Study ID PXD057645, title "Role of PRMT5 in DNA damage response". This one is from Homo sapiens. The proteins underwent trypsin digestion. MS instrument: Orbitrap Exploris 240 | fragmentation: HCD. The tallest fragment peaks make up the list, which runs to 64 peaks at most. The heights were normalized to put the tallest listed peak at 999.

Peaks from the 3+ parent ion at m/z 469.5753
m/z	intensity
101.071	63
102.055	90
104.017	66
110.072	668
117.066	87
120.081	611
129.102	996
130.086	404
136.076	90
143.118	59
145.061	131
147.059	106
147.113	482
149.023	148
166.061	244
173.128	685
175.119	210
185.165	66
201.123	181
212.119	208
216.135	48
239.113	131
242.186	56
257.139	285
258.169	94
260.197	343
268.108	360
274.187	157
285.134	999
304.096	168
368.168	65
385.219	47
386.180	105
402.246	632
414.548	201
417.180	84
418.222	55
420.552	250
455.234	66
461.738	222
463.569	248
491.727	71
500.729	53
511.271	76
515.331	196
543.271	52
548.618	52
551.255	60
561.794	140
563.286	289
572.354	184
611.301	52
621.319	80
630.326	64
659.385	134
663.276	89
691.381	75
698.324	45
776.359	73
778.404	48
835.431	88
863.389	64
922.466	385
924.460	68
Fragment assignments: y1 at 147.113 | y2 at 260.197 | y4 at 563.286 | y5 at 691.381 | y7 at 835.431 | y7²⁺ at 418.222 | y8 at 922.466 | y8²⁺ at 461.738 | y9²⁺ at 511.271 | y10²⁺ at 561.794 | y11²⁺ at 630.326 | y11³⁺ at 420.552 | b2 at 285.134 | b3 at 386.180 | y1-H2O at 129.102 | y1-NH3 at 130.086 | y2-H2O at 242.186 | y11-H2O²⁺ at 621.319 | b3-H2O at 368.168 | b7-H2O at 698.324 | a2 at 257.139 | prec-H2O³⁺ at 463.569 | internal SG-CO at 117.066 | internal SG at 145.061 | internal TV-CO at 173.128 | internal TV at 201.123 | internal SK at 216.135 | internal HT at 239.113 | internal C(pam)E at 304.096 | internal C(pam)EI at 417.180 | imm(E) at 102.055 | imm(H) at 110.072 | imm(F) at 120.081
Best hit: FHTVSGSKC(pam)EIK
Estimated probability: 0.75
Runners-up: another sequence or form, 0.25
Measured neutral mass: 1405.704 Da